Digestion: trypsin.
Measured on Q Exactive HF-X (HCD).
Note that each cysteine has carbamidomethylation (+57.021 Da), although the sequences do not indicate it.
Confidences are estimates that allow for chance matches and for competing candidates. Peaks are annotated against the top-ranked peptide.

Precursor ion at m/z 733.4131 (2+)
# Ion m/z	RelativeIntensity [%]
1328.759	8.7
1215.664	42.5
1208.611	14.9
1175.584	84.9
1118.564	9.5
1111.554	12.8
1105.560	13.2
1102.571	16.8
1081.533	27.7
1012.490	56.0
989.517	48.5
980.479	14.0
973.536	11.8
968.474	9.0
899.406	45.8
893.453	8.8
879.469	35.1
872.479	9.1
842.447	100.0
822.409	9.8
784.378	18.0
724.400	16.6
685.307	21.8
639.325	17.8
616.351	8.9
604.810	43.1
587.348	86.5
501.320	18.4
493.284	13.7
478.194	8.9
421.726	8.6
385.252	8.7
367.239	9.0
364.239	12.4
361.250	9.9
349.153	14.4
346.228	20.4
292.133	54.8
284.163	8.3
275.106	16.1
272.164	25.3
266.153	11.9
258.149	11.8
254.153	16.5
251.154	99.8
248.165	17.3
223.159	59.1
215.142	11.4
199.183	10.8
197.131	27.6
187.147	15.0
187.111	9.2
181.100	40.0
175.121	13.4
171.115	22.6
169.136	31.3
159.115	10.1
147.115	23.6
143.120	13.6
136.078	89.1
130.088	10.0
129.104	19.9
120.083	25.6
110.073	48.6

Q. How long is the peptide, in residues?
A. Length: 13 residues.

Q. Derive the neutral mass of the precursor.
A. It comes to 1464.812 Da, via (m/z − 1.00728) × 2.

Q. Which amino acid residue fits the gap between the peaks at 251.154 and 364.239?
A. Gap of 113.085 observed, consistent with residue mass 113.084 for leucine or isoleucine (L/I).

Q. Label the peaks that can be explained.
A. 147.115 (y1); 248.165 (y2); 361.250 (y3); 587.348 (y5); 872.479 (y8); 973.536 (y9); 1102.571 (y10); 1215.664 (y11); 1328.759 (y12); 251.154 (b2); 364.239 (b3); 493.284 (b4); 879.469 (b8); 1105.560 (b10); 129.104 (y1-H2O); 130.088 (y1-NH3); 346.228 (b3-H2O); 223.159 (a2); 724.400 (precursor-H2O 2+); 254.153 (internal TGL-H2O); 272.164 (internal TGL); 110.073 (H immonium)

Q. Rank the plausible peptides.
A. HLLETGLDPELTK (99%)

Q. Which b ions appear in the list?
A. b2, b3, b4, b8 and b10.

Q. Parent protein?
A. Deoxyguanosinetriphosphate triphosphohydrolase (MX635_02410, A0AAW8R726, Carnobacterium divergens), residues 84 to 96 (shared; other genes: 1).

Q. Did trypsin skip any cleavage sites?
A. No site was missed.

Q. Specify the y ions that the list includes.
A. y1, y2, y3, y5, y8, y9, y10, y11 and y12.